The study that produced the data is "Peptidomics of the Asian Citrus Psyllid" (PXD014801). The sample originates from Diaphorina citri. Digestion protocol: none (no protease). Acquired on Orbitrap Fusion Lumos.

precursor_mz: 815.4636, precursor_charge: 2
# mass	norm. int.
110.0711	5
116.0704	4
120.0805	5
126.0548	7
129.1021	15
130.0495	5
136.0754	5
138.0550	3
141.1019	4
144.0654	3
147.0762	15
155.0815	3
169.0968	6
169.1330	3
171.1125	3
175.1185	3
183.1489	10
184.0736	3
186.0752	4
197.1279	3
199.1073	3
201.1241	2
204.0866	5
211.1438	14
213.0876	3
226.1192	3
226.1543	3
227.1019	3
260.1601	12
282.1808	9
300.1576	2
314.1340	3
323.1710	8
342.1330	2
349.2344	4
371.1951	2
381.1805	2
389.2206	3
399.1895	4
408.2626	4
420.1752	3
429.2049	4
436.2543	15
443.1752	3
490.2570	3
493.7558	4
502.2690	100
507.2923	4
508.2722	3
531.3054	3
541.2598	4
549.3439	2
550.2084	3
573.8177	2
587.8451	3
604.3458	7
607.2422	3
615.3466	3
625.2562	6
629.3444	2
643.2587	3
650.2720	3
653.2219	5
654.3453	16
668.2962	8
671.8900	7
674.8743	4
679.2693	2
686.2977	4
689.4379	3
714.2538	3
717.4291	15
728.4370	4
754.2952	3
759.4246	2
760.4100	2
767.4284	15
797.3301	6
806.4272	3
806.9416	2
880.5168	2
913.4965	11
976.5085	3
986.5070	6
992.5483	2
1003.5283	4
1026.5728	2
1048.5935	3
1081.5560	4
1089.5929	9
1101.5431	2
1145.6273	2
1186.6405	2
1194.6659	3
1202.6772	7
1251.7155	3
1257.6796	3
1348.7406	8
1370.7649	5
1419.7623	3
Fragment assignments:
147.0762	y1 +Q
260.1601	y2 +L
913.4965	y8
1026.5728	y9 +L
1194.6659	y11 +PA
1348.7406	y13 +PG
674.8743	y13++
211.1438	b2 +LP
282.1808	b3 +A
436.2543	b5 +PG
604.3458	b7 +PA
717.4291	b8 +L
1186.6405	b12
1257.6796	b13 +A
629.3444	b13++
1370.7649	b14 +L
130.0495	y1-NH3
183.1489	a2
408.2626	a5
689.4379	a8
806.9416	prec-NH3++
226.1192	int(APG)
323.1710	int(PAPG)
541.2598	int(PKEDA)
654.3453	int(PKEDAL)
Top hit: LPAPGPALPKEDALLQ
ID confidence: confident, 99%
Other possibilities: n/a
PTMs: none
Precursor error: -0.7 ppm
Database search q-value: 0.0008
Neutral mass: 1628.913 Da
Stretches of unproven order: L1-P2, P4-G5, P6-A7, P9-D12